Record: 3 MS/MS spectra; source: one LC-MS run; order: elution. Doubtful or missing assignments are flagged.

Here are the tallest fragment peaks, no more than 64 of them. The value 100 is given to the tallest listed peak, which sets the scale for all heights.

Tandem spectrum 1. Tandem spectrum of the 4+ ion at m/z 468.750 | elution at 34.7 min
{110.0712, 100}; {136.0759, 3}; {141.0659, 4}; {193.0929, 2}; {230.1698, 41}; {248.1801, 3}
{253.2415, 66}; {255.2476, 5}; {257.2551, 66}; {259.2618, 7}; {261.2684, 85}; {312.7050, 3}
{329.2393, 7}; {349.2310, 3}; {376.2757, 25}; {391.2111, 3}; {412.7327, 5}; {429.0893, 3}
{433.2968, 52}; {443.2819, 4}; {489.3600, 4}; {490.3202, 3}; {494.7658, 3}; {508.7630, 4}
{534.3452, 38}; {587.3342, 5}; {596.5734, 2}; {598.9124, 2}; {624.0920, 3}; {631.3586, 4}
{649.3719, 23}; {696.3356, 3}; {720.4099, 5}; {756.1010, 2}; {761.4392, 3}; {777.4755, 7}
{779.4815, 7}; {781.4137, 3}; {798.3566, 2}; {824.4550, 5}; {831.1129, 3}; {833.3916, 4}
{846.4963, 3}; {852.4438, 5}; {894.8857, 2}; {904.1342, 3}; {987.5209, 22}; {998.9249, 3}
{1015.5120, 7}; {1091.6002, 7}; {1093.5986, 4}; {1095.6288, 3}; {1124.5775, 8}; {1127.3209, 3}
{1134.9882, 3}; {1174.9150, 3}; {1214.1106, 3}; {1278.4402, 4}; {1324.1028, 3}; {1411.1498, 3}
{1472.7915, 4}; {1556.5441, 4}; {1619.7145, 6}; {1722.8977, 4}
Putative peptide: [TMT6plex]-VNSGH[Carbamidomethyl]AYHADTGK[TMT6plex] (75%)
Annotation:
* 110.0712 = imm. H
* 433.2968 = y(2)
* 230.1698 = whole tag
* 534.3452 = y(3)
* 376.2757 = y(1)
* 649.3719 = y(4)
* 987.5209 = a(7)
* 329.2393 = b(1)
* 1015.5120 = b(7)
* 720.4099 = y(5)
* 587.3342 = b(4)
* 443.2819 = b(2)
* 631.3586 = y(4)-H2O
* 781.4137 = b(5)
* 136.0759 = imm. Y
* 391.2111 = b(5)^2+

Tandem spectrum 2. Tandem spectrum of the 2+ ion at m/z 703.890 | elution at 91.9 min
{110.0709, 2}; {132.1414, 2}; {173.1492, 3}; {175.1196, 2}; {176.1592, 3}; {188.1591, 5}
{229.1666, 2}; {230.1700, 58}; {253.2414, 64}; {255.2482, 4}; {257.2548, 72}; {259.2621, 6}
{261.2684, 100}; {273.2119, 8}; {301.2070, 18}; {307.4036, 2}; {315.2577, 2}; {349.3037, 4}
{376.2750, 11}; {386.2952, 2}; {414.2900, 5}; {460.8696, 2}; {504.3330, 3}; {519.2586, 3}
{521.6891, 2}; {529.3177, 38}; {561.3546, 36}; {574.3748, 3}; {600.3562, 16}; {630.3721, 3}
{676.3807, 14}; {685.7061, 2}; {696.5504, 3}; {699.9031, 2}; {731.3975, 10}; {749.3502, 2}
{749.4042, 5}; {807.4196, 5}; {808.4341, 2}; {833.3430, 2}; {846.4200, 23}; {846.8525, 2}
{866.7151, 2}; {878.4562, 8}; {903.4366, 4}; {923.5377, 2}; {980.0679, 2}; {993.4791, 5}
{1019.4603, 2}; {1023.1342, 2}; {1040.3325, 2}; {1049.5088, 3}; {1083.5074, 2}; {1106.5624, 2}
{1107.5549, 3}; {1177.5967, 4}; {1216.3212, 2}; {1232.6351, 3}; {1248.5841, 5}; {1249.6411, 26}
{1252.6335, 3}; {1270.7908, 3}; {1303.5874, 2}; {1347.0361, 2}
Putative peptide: [TMT6plex]-ALDAMN[Deamidated]GQK[TMT6plex] (99%)
Annotation:
* 230.1700 = whole tag
* 529.3177 = b(3)
* 561.3546 = y(3)
* 846.4200 = b(6)
* 301.2070 = b(1)
* 600.3562 = b(4)
* 676.3807 = y(4)
* 376.2750 = y(1)
* 731.3975 = b(5)
* 273.2119 = a(1)
* 878.4562 = y(6)
* 993.4791 = y(7)
* 807.4196 = y(5)
* 414.2900 = b(2)
* 903.4366 = b(7)
* 504.3330 = y(2)
* 1106.5624 = y(8)
* 386.2952 = a(2)

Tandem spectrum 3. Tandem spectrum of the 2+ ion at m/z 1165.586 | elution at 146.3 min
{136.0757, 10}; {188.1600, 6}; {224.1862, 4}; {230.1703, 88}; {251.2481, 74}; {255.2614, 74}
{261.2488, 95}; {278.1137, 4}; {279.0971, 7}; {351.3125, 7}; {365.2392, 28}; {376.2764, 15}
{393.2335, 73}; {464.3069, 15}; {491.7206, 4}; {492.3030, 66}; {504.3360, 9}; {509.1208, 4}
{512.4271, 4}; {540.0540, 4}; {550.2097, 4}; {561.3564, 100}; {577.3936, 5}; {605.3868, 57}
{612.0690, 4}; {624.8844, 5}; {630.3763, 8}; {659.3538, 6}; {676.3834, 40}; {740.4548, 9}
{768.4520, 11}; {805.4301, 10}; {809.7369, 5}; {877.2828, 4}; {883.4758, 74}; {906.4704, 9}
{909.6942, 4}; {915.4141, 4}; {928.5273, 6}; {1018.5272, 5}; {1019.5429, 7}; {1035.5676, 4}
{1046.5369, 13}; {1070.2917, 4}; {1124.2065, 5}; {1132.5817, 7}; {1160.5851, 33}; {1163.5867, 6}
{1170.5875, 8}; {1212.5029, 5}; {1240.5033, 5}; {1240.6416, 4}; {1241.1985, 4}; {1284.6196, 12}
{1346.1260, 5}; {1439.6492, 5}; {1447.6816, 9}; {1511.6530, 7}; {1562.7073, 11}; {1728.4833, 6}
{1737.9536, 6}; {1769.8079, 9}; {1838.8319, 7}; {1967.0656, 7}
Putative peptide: [TMT6plex]-YVLYDYNYTTEN[Deamidated]GQK[TMT6plex] (99%)
Annotation:
* 561.3564 = y(3)
* 230.1703 = whole tag
* 883.4758 = b(5)
* 393.2335 = b(1)
* 492.3030 = b(2)
* 605.3868 = b(3)
* 676.3834 = y(4)
* 1160.5851 = b(7)
* 365.2392 = a(1)
* 464.3069 = a(2)
* 376.2764 = y(1)
* 1046.5369 = b(6)
* 1284.6196 = y(9)
* 768.4520 = b(4)
* 1562.7073 = y(11)
* 136.0757 = imm. Y
* 805.4301 = y(5)
* 1769.8079 = b(12)
* 740.4548 = a(4)
* 1447.6816 = y(10)
* 906.4704 = y(6)
* 504.3360 = y(2)
* 1170.5875 = y(8)
* 1132.5817 = a(7)
* 279.0971 = int YD
* 659.3538 = y(4)-NH3
* 577.3936 = a(3)
* 278.1137 = int YN

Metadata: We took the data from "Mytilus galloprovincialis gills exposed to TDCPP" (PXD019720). The sample material stems from Mytilus galloprovincialis. Recorded for this sample: run type: fraction series; material: gills; mixed conditions: control, solvent control (acetone) and TDCPP 10 µg/L at 7 and 28 days; extract: high pH reversed-phase peptide fraction; fraction: fraction 4. Proteins were digested with trypsin. The measurements were made on LTQ Orbitrap Elite.